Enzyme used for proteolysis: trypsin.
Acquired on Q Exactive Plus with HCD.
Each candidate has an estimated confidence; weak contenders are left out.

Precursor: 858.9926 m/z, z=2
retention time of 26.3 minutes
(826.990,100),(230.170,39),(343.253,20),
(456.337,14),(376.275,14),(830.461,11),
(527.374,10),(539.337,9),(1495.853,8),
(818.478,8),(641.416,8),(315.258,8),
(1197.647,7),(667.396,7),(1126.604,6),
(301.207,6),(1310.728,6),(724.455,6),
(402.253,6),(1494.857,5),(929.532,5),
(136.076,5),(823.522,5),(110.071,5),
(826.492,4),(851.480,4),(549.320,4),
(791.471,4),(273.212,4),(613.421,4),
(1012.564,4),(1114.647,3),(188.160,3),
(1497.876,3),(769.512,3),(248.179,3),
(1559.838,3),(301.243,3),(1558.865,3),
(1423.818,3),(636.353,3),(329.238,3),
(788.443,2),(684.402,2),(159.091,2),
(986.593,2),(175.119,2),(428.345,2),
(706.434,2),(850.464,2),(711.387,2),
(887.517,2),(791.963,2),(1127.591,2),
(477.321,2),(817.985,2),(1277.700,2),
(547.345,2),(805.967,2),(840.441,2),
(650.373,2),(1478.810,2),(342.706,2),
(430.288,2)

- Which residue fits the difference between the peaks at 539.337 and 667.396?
  The observed gap, 128.059, agrees with the residue mass of glutamine (Q), 128.059.

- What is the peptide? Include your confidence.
  [TMT6plex]-LLANM[Oxidation]VYQYK[TMT6plex]
Confidence in the match: 0.99

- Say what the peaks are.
  136.08: imm(Y), 230.17: tag ion, 315.26: a1, 343.25: b1, 376.28: y1, 428.35: a2, 456.34: b2, 527.37: b3, 539.34: y2, 613.42: a4, 641.42: b4, 650.37: y3-17, 667.40: y3, 724.46: b5-64, 823.52: b6-64, 826.99: precursor-64(2+), 830.46: y4, 887.52: b6, 929.53: y5, 1012.56: y6-64, 1114.65: b8-64, 1126.60: y7-64, 1197.65: y8-64, 1277.70: b9-64, 1310.73: y9-64

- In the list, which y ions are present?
  y1, y2, y3, y4 and y5.

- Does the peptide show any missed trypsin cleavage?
  Count: 0.

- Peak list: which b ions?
  b1, b2, b3, b4 and b6.

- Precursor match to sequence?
  Computed m/z 858.9916, giving +1.2 ppm error.